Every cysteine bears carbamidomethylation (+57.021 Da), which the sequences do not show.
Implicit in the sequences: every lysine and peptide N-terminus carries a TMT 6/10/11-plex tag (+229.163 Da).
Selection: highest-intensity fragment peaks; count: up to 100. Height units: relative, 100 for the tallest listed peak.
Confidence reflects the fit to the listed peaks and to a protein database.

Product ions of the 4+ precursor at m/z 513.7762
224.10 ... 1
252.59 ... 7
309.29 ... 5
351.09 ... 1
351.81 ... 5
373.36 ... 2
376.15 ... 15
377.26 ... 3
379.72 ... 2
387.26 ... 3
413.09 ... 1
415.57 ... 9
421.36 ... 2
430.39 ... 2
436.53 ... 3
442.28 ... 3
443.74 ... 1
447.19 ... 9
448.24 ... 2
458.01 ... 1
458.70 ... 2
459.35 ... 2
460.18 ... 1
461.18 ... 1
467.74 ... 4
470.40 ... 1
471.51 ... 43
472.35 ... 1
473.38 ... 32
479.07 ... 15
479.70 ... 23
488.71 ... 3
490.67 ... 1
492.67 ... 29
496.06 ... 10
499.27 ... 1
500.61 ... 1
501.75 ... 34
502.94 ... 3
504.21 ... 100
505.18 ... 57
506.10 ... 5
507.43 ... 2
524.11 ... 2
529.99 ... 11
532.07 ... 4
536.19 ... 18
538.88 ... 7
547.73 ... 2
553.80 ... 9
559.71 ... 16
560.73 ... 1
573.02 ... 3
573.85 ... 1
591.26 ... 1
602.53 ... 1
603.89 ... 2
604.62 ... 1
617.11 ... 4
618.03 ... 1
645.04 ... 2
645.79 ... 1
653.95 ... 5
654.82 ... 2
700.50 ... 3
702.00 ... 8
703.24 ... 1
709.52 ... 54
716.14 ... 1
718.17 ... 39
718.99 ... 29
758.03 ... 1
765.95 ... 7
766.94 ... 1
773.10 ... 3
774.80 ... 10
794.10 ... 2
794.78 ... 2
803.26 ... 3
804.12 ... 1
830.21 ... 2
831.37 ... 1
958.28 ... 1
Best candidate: CGGNEM(ox)DSLLIIQK
Reliability: 45%
Lower-ranked matches: another sequence or form, probability 55%
Ions assigned: 376.15 [y1]; 309.29 [y3 2+]; 479.07 [y6 2+]; 447.19 [b2]; 496.06 [b7-H2O 2+]; 504.21 [y2 or b3]; 718.17 [y10 2+ or b11 2+]; 774.80 [b12 2+ or y11 2+]; 377.26 [y1 M+1]; 448.24 [b2 M+1]

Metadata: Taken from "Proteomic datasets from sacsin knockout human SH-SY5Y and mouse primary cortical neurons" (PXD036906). The sample originates from Mus musculus. Digestion of the proteins employed trypsin. Fragment ions were generated by CID. Fragment masses are of low resolution, good to about 0.5 m/z.